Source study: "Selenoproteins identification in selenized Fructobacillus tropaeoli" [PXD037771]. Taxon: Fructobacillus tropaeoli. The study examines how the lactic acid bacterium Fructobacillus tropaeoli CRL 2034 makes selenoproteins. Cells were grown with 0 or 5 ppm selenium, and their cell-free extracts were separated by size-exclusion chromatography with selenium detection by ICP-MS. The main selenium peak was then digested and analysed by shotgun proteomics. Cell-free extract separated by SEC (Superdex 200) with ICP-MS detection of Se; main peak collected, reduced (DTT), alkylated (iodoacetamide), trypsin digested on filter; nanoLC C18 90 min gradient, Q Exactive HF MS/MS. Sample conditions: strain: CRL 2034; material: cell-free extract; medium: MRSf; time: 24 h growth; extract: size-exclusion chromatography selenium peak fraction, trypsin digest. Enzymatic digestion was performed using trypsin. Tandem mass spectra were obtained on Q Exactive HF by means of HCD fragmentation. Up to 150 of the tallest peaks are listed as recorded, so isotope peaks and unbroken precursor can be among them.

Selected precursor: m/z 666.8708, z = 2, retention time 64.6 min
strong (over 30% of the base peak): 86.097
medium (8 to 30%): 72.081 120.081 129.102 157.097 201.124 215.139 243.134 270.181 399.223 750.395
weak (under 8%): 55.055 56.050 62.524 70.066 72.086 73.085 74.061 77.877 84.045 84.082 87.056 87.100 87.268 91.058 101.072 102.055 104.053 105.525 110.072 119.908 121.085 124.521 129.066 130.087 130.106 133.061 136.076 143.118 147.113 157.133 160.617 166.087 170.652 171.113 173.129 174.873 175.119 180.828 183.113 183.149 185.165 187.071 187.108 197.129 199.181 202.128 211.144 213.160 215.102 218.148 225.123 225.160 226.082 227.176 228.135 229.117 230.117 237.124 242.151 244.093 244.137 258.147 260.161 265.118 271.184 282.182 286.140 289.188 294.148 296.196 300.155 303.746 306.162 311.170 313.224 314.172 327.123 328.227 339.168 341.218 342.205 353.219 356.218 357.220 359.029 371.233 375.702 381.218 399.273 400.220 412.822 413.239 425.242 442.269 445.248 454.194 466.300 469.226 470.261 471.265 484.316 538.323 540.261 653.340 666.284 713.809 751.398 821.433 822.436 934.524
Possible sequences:
* GVLEIAPLAYMR, 99%
Modifications: none
Monoisotopic mass: 1331.7271 Da
Explained intensity: 68%
Bonds covered: 10 of 11
Marked peaks:
70.07 immonium P
72.08 immonium V
73.09 immonium V isotope
84.05 immonium E-H2O
86.10 immonium L/I
87.10 immonium L/I isotope
102.06 immonium E
104.05 immonium M
129.10 a2
130.11 a2 isotope
136.08 immonium Y
157.10 b2
175.12 y1
183.15 int(PL-CO)
185.17 int(VL-CO)
211.14 int(PL)
213.16 int(VL)
215.14 int(LE-CO)
225.12 int(LE-H2O)
243.13 int(LE)
244.14 int(LE) isotope
270.18 b3
271.18 b3 isotope
282.18 int(IAP)
306.16 y2
314.17 int(EIA)
342.21 int(VLE)
353.22 int(APLA)
356.22 int(LEI)
357.22 int(LEI) isotope
375.70 y6^2+
381.22 b4-H2O
399.22 b4
445.25 int(PLAY)
469.23 y3
540.26 y4
653.34 y5
750.40 y6
751.40 y6 isotope
821.43 y7
822.44 y7 isotope
934.52 y8